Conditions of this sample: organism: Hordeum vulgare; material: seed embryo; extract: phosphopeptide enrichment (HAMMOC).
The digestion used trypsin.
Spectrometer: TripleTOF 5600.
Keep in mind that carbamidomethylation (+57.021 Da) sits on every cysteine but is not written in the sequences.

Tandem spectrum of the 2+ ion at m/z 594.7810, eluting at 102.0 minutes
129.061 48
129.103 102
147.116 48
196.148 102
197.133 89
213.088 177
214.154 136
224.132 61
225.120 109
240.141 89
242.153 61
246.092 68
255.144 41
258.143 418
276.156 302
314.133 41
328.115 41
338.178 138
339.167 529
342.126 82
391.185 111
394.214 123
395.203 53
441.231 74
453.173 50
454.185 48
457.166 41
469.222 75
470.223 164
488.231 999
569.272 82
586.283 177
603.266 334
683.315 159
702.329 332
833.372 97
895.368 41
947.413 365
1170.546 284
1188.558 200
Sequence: QLNMVDPDEK (prob. 99%)
Formula: C49H81N13O19S | Theoretical neutral mass: 1187.5492 Da | Explained intensity: 77% | Bond coverage: 7 of 9 | Precursor neutral mass: 1187.547 Da
Annotated peaks: 488.231 (y_4), 339.167 (b_3-NH3), 258.143 (y_2-H2O), 947.413 (y_8), 603.266 (y_5), 702.329 (y_6), 276.156 (y_2), 1188.558 (parent), 213.088 (internal DP), 470.223 (y_4-H2O), 683.315 (b_6-H2O), 338.178 (b_3-H2O), 214.154 (a_2), 391.185 (y_3), 225.120 (b_2-NH3), 129.103 (y_1-H2O), 833.372 (y_7), 569.272 (b_5-NH3), 469.222 (b_4-H2O), 246.092 (internal NM), 242.153 (b_2), 328.115 (internal DPD)